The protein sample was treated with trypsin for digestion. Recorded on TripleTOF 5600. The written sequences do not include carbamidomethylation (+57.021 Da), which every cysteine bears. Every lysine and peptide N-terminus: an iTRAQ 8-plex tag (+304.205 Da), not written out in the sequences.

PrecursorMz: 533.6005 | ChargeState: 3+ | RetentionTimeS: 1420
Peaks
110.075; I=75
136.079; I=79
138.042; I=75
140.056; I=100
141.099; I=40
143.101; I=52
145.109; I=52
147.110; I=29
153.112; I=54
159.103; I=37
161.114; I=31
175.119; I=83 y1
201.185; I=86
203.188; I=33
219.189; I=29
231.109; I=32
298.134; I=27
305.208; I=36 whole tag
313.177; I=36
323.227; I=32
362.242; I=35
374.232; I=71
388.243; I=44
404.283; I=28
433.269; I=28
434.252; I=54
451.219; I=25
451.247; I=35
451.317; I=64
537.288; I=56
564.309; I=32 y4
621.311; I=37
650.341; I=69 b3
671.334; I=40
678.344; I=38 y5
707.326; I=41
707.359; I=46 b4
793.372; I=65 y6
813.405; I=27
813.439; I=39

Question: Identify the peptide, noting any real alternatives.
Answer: TEDGVDNLFER
Confidence in the match: 98%

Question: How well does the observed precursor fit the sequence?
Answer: Calc. m/z 533.6036, error -5.9 ppm.

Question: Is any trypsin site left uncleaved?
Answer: No, none.

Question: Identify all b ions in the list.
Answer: b3 and b4.

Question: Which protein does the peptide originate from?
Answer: Methylenetetrahydrofolate reductase (Ahy_A01g003736, A0A445ETR1), residues 29 to 39; number of other genes with the same peptide: 1.